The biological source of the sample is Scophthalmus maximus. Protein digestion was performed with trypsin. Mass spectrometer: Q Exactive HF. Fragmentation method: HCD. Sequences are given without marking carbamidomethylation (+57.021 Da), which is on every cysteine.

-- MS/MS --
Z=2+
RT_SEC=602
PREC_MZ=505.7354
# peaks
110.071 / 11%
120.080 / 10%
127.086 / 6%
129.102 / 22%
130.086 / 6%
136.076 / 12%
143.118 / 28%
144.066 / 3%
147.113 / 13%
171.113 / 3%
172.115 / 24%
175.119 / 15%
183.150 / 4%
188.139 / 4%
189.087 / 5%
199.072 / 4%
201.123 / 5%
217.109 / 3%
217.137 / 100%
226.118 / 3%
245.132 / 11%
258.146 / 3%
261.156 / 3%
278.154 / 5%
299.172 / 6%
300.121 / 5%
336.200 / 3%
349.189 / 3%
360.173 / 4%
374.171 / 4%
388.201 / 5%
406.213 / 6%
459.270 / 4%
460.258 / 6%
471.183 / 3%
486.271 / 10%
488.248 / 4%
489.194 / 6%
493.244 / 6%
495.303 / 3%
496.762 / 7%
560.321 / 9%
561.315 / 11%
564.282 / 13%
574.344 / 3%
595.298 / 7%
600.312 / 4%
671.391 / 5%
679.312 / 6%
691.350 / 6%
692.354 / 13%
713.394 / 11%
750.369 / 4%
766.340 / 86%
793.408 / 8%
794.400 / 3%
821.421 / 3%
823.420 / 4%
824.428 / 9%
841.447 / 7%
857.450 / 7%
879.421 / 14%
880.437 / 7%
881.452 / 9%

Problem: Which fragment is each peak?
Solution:
  129.102 y1-H2O
  130.086 y1-NH3
  147.113 y1
  201.123 internal IS
  217.137 a2
  245.132 b2
  278.154 y2
  349.189 y3
  388.201 y4-H2O
  406.213 y4
  493.244 y5
  564.282 y6
  679.312 y7
  766.340 y8
  879.421 y9

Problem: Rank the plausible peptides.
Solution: MISDASGAMK [secure]

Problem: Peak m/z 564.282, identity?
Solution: The ion at m/z 564.282 is y6, corresponding to the last 6 residues (ASGAMK), charge 1+.